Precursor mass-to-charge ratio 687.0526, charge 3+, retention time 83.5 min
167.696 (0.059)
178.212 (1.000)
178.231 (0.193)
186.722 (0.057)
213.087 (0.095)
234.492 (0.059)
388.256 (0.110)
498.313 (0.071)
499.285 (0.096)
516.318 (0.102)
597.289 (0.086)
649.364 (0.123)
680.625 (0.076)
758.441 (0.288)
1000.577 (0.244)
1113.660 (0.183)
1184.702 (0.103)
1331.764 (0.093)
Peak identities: {"388.256": "y3+ +LQK", "516.318": "y4+ +Q", "758.441": "y6+ +EI", "1000.577": "y7+ +K(gg)", "1113.660": "y8+ +L", "1184.702": "y9+ +A", "1331.764": "y10+ +F", "499.285": "y4-NH3+", "597.289": "b6-H2O+", "213.087": "int(PD)"}
Putative peptide: LPDTTSIFALK(gg)EIQLQK
Confidence: good, 90%
Modifications: a diglycine remnant of ubiquitin on K11 | Formula: C93H155N23O29 | Mass error: -0.1 ppm | Cleavages seen: 7 of 16 | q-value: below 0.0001 | Observed mass: 2058.136 Da

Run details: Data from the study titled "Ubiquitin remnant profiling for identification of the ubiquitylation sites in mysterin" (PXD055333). Origin (species): Homo sapiens. Experimental condition: strain: HEK293T; material: cells; genotype: mysterin RING finger mutant (H4014N) overexpression; extract: K-ε-GG ubiquitin remnant peptide enrichment. The protease used was trypsin. Measured on Orbitrap Fusion Lumos (HCD).